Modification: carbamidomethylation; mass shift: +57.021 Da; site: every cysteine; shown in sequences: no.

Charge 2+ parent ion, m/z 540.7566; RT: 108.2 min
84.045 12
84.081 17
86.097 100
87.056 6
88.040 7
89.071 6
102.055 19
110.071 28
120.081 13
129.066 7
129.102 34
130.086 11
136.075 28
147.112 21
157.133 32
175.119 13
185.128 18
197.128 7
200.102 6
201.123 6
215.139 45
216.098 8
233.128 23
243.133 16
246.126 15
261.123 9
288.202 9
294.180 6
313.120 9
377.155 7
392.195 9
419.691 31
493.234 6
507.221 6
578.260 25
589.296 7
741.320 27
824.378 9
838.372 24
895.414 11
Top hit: LEPYADNMK [99%]
Formula: C47H73N11O16S; Precursor mass error: +2.7 ppm; Share of listed intensity explained: 65%; Bond coverage: 6 of 8; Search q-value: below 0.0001; Residues the ladder does not order: L1-E2, N7-M8
Identified fragments:
84.045 12 imm E-H2O
84.081 17 imm K-NH3
86.097 100 imm L/I
87.056 6 imm N
88.040 7 imm D
89.071 6 none
102.055 19 imm E
110.071 28 none
120.081 13 none
129.066 7 none
129.102 34 y1-H2O
130.086 11 y1-NH3
136.075 28 imm Y
147.112 21 y1
157.133 32 none
175.119 13 none
185.128 18 none
197.128 7 none
200.102 6 none
201.123 6 none
215.139 45 a2
216.098 8 none
233.128 23 none
243.133 16 b2
246.126 15 none
261.123 9 y2-NH3
288.202 9 none
294.180 6 none
313.120 9 none
377.155 7 none
392.195 9 y3
419.691 31 y7++
493.234 6 none
507.221 6 y4
578.260 25 y5
589.296 7 none
741.320 27 y6
824.378 9 none
838.372 24 y7
895.414 11 none

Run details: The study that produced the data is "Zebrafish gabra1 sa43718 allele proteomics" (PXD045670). The sample was taken from Danio rerio. The sample: material: whole brain homogenate. The protease here was trypsin. The experiment used Q Exactive as its mass spectrometer.